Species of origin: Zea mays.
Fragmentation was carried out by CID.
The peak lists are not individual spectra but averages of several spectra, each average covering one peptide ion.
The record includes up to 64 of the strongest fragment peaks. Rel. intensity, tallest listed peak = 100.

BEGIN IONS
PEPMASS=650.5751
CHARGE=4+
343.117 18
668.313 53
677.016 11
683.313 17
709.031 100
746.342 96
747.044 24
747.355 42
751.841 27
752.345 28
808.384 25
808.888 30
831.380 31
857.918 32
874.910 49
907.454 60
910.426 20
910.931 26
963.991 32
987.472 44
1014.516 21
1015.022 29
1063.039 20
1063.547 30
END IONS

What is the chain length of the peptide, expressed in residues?
Peptide length = 25 residues.

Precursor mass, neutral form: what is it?
2598.271 Da; that is (m/z − 1.00728) times 4.

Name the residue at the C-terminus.
It is lysine (K).

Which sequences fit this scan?
DSASNPTIVVLHGGPHSVYPSSYSK
Posterior probability: 99%
Other contenders: none in contention

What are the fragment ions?
ion	m/z
y6	668.31
y7	831.38
y13++	683.31
y14++	751.84
y15++	808.38
y16++	857.92
y17++	907.45
y18++	963.99
y19++	1014.52
y20++	1063.04
y20+++	709.03
y21+++	747.04
b4-H2O	343.12
y14++ isotope	752.35
y15++ isotope	808.89
y19++ isotope	1015.02
y20++ isotope	1063.55

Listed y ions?
y6, y7, y13, y14, y15, y16, y17, y18, y19, y20 and y21.

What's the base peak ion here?
The ion at m/z 709.031 is y20+++, corresponding to the last 20 residues (PTIVVLHGGPHSVYPSSYSK), charge 3+.

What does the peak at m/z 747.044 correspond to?
The m/z 747.044 peak is y21+++, meaning the last 21 residues (NPTIVVLHGGPHSVYPSSYSK), charge 3+.